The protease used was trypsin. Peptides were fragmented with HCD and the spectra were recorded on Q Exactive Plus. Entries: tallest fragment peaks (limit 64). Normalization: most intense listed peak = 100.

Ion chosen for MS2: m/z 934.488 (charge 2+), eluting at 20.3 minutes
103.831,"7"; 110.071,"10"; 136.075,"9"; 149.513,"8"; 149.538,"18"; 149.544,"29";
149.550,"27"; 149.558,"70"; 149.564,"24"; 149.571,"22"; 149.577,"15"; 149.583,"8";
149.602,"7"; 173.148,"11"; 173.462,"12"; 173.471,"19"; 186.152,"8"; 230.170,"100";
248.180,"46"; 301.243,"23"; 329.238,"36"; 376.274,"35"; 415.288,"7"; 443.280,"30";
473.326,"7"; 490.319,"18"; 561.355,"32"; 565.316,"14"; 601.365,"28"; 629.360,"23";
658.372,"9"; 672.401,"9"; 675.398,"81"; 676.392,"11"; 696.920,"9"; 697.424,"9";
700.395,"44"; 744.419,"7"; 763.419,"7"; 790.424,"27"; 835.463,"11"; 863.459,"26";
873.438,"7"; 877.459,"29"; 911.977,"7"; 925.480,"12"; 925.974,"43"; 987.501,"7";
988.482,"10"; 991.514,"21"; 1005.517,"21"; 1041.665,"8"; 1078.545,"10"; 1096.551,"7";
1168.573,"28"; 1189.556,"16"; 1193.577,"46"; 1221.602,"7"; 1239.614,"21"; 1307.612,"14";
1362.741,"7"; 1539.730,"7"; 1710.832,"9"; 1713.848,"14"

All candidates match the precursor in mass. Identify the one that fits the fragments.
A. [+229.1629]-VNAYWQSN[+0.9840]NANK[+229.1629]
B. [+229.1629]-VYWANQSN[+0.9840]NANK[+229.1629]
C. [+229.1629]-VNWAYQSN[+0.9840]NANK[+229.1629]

The answer is [+229.1629]-VNWAYQSN[+0.9840]NANK[+229.1629], option C.

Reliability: confident, 99%
Peak identities: y1 (376.27), y2 (490.32), y3 (561.36), y4 (675.40), y5 (790.42), y6 (877.46), y7 (1005.52), y8 (1168.57), y9 (1239.61), y11 (1539.73), b1 (329.24), b2 (443.28), b3 (629.36), b4 (700.40), b5 (863.46), b6 (991.51), b7 (1078.55), b8 (1193.58), b9 (1307.61), y4-NH3 (658.37), y7-H2O (987.50), y7-NH3 (988.48), y9-H2O (1221.60), a1 (301.24), a2 (415.29), a3 (601.37), a4 (672.40), a5 (835.46), parent-H2O²⁺ (925.48), parent-NH3²⁺ (925.97), Imm-Y (136.08), intact tag (230.17)